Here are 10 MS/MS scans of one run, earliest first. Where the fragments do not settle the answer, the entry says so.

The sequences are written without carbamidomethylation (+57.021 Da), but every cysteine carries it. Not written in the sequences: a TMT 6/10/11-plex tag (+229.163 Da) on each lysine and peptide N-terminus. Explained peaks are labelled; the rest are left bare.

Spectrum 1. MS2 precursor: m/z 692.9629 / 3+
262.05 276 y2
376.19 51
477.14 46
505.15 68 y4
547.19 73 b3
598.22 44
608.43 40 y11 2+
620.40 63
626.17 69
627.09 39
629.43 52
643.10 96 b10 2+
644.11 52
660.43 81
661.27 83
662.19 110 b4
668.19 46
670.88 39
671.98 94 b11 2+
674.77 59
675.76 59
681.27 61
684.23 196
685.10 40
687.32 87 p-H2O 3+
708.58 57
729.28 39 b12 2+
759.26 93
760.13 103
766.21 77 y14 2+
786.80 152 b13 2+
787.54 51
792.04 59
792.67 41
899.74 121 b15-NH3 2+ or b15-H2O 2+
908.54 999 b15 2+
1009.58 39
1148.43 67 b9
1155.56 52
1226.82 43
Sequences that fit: {"MADDVTGNDHGDDQDSR": "99%"}
Calculated monoisotopic mass: 2075.8653 Da
Bond coverage: 9 of 16

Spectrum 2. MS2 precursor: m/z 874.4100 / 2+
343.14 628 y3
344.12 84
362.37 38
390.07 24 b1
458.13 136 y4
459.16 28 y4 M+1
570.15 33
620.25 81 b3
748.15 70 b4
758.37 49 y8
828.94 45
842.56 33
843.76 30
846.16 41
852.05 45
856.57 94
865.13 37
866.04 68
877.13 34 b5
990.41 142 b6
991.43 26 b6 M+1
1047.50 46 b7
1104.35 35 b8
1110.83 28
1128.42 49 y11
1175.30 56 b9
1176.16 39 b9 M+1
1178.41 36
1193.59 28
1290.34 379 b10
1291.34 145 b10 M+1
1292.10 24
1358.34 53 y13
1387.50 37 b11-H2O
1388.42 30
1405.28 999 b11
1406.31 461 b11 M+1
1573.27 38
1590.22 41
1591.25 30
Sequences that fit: {"CTEQELGGADDPAR": "99%"}
Calculated monoisotopic mass: 1746.8046 Da
Bond coverage: 10 of 13

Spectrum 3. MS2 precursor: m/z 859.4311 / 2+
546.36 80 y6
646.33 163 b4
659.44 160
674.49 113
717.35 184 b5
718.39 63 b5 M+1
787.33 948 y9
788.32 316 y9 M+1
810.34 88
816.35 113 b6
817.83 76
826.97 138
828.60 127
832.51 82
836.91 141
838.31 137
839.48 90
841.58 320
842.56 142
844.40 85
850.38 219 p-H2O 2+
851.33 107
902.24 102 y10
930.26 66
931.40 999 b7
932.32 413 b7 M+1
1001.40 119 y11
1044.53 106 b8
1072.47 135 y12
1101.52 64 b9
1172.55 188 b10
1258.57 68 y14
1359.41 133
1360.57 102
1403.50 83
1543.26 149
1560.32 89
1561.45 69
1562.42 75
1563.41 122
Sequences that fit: {"ETGEAVDLGAAGAGDR": "99%"}
Calculated monoisotopic mass: 1716.8481 Da
Bond coverage: 8 of 15

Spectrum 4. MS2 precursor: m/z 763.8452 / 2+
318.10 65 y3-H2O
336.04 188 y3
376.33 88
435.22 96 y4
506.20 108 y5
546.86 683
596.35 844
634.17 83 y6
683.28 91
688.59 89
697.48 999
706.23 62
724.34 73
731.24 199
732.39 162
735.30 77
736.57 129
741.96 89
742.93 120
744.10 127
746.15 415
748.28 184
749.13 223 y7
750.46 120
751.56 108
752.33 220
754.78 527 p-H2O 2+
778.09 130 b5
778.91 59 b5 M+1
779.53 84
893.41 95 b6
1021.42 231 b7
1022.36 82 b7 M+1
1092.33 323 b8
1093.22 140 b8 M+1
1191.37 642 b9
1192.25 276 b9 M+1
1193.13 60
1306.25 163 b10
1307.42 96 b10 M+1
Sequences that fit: {"SENAFDQAVDSD": "99%"}
Calculated monoisotopic mass: 1525.6735 Da
Bond coverage: 6 of 11

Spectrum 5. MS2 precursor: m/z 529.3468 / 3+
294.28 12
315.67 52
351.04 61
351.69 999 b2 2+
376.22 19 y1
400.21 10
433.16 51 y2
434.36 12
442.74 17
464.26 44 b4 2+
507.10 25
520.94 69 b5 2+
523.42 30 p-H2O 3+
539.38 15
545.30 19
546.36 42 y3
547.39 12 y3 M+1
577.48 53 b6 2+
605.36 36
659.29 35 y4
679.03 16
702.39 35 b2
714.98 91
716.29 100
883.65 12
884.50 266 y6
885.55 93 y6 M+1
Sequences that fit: {"KDPQLLGK": "99%"}
Calculated monoisotopic mass: 1585.0172 Da
Bond coverage: 5 of 7

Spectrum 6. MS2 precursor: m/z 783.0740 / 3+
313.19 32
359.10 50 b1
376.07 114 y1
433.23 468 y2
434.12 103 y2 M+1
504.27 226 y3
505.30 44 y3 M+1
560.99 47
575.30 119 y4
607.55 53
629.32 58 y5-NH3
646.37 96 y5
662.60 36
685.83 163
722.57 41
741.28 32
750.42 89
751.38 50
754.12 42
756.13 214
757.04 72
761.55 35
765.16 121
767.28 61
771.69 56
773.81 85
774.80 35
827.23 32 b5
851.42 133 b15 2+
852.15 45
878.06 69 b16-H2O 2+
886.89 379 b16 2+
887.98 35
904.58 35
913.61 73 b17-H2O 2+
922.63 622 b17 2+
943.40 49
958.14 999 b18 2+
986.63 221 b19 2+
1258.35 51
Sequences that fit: {"EPELETTGTAGEGEAAAAGK": "90%"}
Calculated monoisotopic mass: 2346.1956 Da
Bond coverage: 7 of 19

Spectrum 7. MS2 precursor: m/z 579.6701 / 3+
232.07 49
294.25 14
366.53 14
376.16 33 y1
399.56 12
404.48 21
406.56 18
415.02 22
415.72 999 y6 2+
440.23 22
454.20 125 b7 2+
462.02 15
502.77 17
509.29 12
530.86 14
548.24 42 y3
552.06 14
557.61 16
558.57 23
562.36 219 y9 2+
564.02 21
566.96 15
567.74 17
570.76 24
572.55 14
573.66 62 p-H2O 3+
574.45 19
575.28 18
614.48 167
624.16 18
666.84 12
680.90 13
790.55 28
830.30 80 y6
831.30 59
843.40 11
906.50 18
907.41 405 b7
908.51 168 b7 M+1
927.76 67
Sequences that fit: {"GDVLPPVPGQGDK": "90%"}
Calculated monoisotopic mass: 1735.9874 Da
Bond coverage: 4 of 12

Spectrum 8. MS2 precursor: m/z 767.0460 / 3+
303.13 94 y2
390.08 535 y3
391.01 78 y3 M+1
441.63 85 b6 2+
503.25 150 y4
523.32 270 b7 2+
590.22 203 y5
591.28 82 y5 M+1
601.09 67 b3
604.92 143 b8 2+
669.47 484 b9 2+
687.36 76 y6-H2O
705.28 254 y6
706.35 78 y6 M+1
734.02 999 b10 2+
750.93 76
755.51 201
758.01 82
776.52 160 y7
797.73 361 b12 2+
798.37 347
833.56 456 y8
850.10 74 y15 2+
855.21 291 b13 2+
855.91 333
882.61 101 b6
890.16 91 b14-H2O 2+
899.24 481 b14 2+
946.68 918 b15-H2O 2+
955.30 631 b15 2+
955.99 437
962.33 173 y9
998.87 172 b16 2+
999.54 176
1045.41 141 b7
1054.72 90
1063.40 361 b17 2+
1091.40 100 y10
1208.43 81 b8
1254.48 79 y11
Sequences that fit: {"HSFPALYYEEGADSLSQR": "99%"}
Calculated monoisotopic mass: 2298.1120 Da
Bond coverage: 13 of 17

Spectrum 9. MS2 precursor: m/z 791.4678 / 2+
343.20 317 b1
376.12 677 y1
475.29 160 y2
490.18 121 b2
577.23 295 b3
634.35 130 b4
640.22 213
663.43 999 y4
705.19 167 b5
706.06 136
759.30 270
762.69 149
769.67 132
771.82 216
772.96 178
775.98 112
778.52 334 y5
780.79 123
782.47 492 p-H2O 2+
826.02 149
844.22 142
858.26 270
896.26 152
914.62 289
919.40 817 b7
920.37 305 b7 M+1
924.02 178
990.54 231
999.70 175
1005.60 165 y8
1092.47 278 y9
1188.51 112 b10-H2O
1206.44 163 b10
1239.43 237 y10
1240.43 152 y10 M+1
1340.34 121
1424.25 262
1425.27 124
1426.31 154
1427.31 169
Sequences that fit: {"LFSGAVDSTVK": "99%"}
Calculated monoisotopic mass: 1580.9180 Da
Bond coverage: 9 of 10

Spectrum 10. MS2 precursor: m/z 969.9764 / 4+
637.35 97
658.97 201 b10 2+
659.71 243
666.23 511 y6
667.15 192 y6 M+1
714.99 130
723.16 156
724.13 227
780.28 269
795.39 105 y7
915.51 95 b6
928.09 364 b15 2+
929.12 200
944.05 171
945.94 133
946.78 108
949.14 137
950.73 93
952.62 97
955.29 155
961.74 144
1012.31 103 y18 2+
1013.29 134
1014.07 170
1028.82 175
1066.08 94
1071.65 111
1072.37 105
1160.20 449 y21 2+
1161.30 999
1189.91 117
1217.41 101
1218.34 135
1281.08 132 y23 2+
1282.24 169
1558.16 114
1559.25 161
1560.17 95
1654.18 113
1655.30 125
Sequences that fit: {"QISIDESENAELPQAPEAENSTEQELEPSPPLR": "60%", "something else": "40%"}

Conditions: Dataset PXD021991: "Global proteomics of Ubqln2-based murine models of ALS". Species listed for the study: Homo sapiens and Mus musculus. Experimental condition: material: hippocampus; tmt channels: Ubqln2 knockout and wild type littermates mixed; method: TMT10-plex SPS-MS3, Orbitrap Fusion; fraction: 4. The enzyme used for digestion was trypsin. The spectra were recorded with CID fragmentation. MS2 resolution: low (0.5 m/z tolerance).